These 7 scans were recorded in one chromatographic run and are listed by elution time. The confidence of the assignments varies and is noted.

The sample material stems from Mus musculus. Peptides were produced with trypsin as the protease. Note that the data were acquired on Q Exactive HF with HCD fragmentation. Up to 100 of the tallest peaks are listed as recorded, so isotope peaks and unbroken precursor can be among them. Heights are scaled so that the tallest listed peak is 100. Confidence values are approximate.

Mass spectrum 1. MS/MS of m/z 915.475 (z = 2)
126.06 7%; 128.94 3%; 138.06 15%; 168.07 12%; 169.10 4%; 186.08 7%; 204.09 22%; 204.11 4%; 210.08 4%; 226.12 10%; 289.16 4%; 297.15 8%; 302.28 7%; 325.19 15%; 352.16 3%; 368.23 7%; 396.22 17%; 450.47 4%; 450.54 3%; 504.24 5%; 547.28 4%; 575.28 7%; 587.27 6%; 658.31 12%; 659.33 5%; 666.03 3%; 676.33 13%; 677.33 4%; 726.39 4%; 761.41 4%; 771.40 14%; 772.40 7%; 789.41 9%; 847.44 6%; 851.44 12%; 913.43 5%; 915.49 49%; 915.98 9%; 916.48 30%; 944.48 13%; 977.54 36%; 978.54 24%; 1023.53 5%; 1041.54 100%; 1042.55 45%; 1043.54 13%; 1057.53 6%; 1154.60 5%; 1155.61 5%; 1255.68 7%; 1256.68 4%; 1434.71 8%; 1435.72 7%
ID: unassigned

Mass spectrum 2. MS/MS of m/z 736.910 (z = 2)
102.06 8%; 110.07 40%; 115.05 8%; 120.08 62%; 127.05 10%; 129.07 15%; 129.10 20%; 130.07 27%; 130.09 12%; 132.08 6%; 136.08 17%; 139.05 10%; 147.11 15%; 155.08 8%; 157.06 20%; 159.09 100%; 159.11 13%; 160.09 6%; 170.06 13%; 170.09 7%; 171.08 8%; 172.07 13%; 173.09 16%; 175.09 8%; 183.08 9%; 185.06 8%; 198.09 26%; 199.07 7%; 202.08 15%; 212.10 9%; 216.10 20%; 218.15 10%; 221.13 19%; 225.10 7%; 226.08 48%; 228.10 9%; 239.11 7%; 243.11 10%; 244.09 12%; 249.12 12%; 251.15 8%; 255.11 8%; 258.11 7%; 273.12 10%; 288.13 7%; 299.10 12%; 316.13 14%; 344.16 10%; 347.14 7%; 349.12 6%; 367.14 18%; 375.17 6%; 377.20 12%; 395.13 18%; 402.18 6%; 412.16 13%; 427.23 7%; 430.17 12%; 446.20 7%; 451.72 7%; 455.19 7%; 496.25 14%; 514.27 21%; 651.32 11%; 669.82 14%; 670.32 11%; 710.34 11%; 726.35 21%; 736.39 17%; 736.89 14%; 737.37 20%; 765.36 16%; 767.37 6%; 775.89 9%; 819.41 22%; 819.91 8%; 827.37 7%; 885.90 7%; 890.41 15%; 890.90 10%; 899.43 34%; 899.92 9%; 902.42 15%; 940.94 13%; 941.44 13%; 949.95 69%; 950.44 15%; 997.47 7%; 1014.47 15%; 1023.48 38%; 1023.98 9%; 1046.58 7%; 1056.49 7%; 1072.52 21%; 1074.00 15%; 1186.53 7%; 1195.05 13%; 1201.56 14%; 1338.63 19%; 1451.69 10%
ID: (+26)-QGKSPQLLVYDAK
Probability correct: 0.35
Alternative assignments: something unlisted - 0.65
Fragment matches: y1-H2O 129.10 | y1-NH3 130.09 | immonium Y 136.08 | y1 147.11 | b1 155.08 | b2 212.10 | y2 218.15 | b4 427.23 | y4 496.25 | y9 1046.58

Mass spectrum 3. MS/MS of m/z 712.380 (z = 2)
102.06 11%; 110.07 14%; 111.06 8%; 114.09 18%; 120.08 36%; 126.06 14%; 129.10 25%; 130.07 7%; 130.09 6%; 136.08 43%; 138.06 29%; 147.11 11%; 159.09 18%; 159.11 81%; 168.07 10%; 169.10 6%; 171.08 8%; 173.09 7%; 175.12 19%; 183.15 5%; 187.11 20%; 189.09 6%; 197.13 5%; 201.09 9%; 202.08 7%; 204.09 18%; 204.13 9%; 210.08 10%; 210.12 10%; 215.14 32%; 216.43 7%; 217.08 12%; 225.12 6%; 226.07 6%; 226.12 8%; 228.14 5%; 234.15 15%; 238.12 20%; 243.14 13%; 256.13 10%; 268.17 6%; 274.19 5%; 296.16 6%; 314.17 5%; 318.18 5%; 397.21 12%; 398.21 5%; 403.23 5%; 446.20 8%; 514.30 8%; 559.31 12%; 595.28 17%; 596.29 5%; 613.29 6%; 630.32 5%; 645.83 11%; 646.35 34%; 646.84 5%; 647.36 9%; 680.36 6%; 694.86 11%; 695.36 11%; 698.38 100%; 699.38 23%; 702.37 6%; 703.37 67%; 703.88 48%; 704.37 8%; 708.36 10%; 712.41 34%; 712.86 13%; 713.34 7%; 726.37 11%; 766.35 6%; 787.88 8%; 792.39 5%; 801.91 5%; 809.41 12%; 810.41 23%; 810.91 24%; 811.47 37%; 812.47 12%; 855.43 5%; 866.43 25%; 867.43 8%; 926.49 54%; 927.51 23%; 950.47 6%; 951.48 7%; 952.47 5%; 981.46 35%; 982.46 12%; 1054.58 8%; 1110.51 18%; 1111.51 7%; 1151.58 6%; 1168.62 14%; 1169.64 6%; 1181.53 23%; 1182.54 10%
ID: (ac)-VNNKDLPSPIER
Probability correct: 0.85
Alternative assignments: something unlisted - 0.15
Fragment matches: immonium E 102.06 | a1 114.09 | y1 175.12 | a2 228.14 | b2-H2O 238.12 | b2 256.13 | y4 514.30 | b5-H2O 595.28 | b5-H2O iso1 596.29 | b5 613.29 | y6-H2O 680.36 | y6 698.38 | y6 iso1 699.38 | p-H2O++ 703.37 | p-H2O++ iso1 703.88 | b6-H2O 708.36 | b6 726.37 | y7 811.47 | y7 iso1 812.47 | y8 926.49 | y9 1054.58 | y10-NH3 1151.58 | y10 1168.62

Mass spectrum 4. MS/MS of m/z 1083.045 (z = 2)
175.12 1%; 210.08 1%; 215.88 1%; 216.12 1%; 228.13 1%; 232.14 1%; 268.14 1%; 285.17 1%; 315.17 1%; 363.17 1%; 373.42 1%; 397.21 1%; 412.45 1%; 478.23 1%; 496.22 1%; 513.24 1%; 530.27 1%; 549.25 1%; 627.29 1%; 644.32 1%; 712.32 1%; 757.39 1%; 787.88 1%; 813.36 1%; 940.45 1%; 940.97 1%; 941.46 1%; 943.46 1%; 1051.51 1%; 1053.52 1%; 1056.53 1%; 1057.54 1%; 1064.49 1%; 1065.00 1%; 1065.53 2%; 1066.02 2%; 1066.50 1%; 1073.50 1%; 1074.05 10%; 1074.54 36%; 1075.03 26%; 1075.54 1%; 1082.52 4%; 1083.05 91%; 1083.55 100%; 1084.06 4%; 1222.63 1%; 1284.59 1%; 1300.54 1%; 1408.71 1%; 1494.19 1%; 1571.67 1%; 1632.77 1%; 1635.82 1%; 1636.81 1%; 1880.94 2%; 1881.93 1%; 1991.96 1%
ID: QRPGQGLE(cam)WIGEINPSNGR
Probability correct: 0.25
Alternative assignments: QRPGQGLEWIGE(cam)INPSNGR - 0.10; something unlisted - 0.65
Too few site-determining ions to place the modification firmly.
Fragment matches (top candidate): y1 175.12 | int(IN) 228.13 | y2 232.14 | b2-NH3 268.14 | b2 285.17 | y5-NH3 513.24 | y5 530.27 | y6-NH3 627.29 | y6 644.32 | y7 757.39 | y17++ 940.97 | y9 943.46 | y10 1056.53 | p-H2O++ 1074.05 | p-NH3++ 1074.54 | p-NH3++ iso1 1075.03 | p-NH3++ iso2 1075.54 | p++ 1083.05 | p++ iso1 1083.55 | p++ iso2 1084.06 | b10 1222.63 | b12 1408.71 | b14 1635.82 | b14 iso1 1636.81 | y17 1880.94

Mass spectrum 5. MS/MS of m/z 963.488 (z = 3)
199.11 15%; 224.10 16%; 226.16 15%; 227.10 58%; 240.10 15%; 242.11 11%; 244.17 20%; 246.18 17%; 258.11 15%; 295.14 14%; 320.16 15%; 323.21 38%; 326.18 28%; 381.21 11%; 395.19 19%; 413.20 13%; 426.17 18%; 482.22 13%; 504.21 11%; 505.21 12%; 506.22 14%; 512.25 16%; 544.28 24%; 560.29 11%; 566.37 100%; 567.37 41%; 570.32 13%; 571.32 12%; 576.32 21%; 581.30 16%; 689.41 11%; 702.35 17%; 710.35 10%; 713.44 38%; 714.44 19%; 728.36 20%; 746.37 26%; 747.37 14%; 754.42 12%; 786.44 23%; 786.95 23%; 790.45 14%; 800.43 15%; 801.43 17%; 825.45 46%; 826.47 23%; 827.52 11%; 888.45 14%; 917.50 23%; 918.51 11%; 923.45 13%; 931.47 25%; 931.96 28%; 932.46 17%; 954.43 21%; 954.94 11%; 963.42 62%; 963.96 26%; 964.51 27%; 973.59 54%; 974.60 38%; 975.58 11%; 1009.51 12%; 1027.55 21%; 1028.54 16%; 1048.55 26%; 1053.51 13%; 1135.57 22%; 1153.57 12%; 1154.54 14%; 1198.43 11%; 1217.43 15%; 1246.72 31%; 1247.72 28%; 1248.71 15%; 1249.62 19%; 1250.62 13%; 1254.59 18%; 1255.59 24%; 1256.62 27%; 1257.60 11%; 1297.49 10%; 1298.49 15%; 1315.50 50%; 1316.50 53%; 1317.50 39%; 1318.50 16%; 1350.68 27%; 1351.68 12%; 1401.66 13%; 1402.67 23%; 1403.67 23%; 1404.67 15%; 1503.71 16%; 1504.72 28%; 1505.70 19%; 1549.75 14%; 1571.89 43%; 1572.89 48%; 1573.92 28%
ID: TTPPSVYPLAPGSAAQTNSMVT(fo)LGC(cam)LVK
Probability correct: 0.25
Alternative assignments: something unlisted - 0.75
Fragment matches: y2 246.18 | y5 576.32 | y6 689.41 | b7-H2O 728.36 | b7 746.37 | b7 iso1 747.37 | y7-H2O 800.43 | y7-NH3 801.43 | y8 917.50 | y18++ 931.47 | y18++ iso1 931.96 | y18++ iso2 932.46 | b10 1027.55 | b10 iso1 1028.54 | y9 1048.55 | y10 1135.57 | y22++ 1153.57 | y11 1249.62 | y11 iso1 1250.62 | y12 1350.68 | y12 iso1 1351.68 | y14 1549.75

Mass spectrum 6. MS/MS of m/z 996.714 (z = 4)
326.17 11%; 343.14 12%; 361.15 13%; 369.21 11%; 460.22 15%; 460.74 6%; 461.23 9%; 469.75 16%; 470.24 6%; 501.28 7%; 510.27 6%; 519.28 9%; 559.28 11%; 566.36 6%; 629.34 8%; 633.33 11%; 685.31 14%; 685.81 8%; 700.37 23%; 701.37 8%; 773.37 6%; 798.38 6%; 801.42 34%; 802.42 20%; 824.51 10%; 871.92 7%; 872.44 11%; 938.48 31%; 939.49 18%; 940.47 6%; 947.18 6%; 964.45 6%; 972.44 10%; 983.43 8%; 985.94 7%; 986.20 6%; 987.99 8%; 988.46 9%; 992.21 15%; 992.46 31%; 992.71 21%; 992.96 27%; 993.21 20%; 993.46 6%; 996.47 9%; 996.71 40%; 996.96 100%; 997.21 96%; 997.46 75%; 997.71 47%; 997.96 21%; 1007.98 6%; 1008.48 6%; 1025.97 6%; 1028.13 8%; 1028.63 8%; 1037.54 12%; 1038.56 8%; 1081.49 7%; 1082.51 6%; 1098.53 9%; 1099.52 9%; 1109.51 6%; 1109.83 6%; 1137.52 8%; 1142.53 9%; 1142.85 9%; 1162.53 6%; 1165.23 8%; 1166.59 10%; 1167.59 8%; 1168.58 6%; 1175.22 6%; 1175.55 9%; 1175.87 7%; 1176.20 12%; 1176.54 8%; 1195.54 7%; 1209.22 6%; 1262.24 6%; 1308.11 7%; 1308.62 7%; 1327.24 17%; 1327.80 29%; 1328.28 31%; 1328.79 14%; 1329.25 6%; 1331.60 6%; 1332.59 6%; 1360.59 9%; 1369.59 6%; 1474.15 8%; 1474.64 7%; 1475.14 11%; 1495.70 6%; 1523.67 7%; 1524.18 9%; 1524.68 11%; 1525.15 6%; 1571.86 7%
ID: VTC(cam)VVVDISKDDPEVQFSWFVDDVEVHTAQTQPR plus a calcium ion in place of two protons (+37.947 Da), site not determined
Probability correct: 0.90
Alternative assignments: -
Fragment matches: int(PEV) 326.17 | b3-H2O 343.14 | b3 361.15 | b4 460.22 | y8-H2O++ 460.74 | y8-NH3++ 461.23 | y8++ 469.75 | y8++ iso1 470.24 | y4 501.28 | y9-H2O++ 510.27 | y9++ 519.28 | b5 559.28 | y5 629.34 | y11++ 633.33 | b12++ 685.31 | b12++ iso1 685.81 | y6 700.37 | y6 iso1 701.37 | b7 773.37 | y7 801.42 | y7 iso1 802.42 | y22+++ 872.44 | y8 938.48 | y8 iso1 939.49 | y16++ 964.45 | p-H2O++++ 992.21 | p-NH3++++ 992.46 | p-NH3++++ iso1 992.71 | p-NH3++++ iso2 992.96 | p-NH3++++ iso3 993.21 | p++++ 996.71 | p++++ iso1 996.96 | p++++ iso2 997.21 | p++++ iso3 997.46 | y17++ 1007.98 | y17++ iso1 1008.48 | y9 1037.54 | y28+++ 1109.51 | y28+++ iso1 1109.83 | y10 1166.59 | y10 iso1 1167.59 | b20++ 1195.54 | y22++ 1308.11 | y22++ iso1 1308.62 | b12 1369.59 | b25++ 1474.15 | b25++ iso1 1474.64 | b25++ iso2 1475.14 | y13 1495.70 | b26++ 1523.67 | b26++ iso1 1524.18 | b26++ iso2 1524.68

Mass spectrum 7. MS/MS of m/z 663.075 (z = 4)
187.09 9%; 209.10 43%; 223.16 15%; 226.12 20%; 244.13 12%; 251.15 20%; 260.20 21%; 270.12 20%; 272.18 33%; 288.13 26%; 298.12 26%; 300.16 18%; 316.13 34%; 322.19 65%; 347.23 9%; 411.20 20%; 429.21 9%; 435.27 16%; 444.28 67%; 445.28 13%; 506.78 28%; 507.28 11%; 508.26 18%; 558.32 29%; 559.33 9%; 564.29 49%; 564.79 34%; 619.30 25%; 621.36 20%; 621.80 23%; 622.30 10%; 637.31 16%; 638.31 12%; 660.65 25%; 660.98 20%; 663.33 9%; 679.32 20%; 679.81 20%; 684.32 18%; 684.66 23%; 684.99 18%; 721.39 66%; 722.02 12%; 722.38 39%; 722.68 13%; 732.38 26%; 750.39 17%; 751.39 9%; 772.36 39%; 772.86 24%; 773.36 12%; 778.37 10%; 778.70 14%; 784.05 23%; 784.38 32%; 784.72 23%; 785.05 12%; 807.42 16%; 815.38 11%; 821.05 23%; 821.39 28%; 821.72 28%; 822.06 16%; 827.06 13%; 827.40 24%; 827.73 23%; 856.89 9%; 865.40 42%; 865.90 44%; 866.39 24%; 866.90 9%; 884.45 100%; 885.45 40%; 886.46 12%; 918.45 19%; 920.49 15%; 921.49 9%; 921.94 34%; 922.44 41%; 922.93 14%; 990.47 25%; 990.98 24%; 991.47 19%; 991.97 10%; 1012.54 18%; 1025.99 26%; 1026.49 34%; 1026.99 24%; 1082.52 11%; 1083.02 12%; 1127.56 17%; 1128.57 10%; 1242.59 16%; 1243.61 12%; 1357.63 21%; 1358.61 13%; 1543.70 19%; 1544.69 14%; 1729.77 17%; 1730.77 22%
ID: GLEWLAHIWWN(deam)DDKYYNPSLK
Probability correct: 0.99
Alternative assignments: -
Fragment matches: int(AH) 209.10 | int(HI-CO) 223.16 | int(DK) 244.13 | int(HI) 251.15 | y2 260.20 | int(EW-CO) 288.13 | int(EW-H2O) 298.12 | int(EW) 316.13 | int(LAH) 322.19 | y3 347.23 | int(LEW-H2O) 411.20 | int(LEW) 429.21 | int(LAHI) 435.27 | y4 444.28 | y4 iso1 445.28 | y8++ 506.78 | y8++ iso1 507.28 | int(WLAH) 508.26 | y5 558.32 | y5 iso1 559.33 | y9++ 564.29 | y9++ iso1 564.79 | y10++ 621.80 | y10++ iso1 622.30 | y15+++ 660.65 | y15+++ iso1 660.98 | y11++ 679.32 | y16+++ 684.32 | y16+++ iso1 684.66 | y16+++ iso2 684.99 | y6 721.39 | y17+++ 722.02 | y12++ 772.36 | y12++ iso1 772.86 | y12++ iso2 773.36 | y18+++ 784.05 | y18+++ iso1 784.38 | y18+++ iso2 784.72 | y18+++ iso3 785.05 | b7 807.42 | y19+++ 827.06 | y19+++ iso1 827.40 | y19+++ iso2 827.73 | y13-NH3++ 856.89 | y13++ 865.40 | y13++ iso1 865.90 | y13++ iso2 866.39 | y13++ iso3 866.90 | y7 884.45 | y7 iso1 885.45 | y7 iso2 886.46 | b8 920.49 | b8 iso1 921.49 | y14++ 921.94 | y14++ iso1 922.44 | y14++ iso2 922.93 | y15++ 990.47 | y15++ iso1 990.98 | y15++ iso2 991.47 | y15++ iso3 991.97 | y8 1012.54 | y16++ 1025.99 | y16++ iso1 1026.49 | y16++ iso2 1026.99 | y17++ 1082.52 | y17++ iso1 1083.02 | y9 1127.56 | y9 iso1 1128.57 | y10 1242.59 | y10 iso1 1243.61 | y11 1357.63 | y12 1543.70 | y13 1729.77 | y13 iso1 1730.77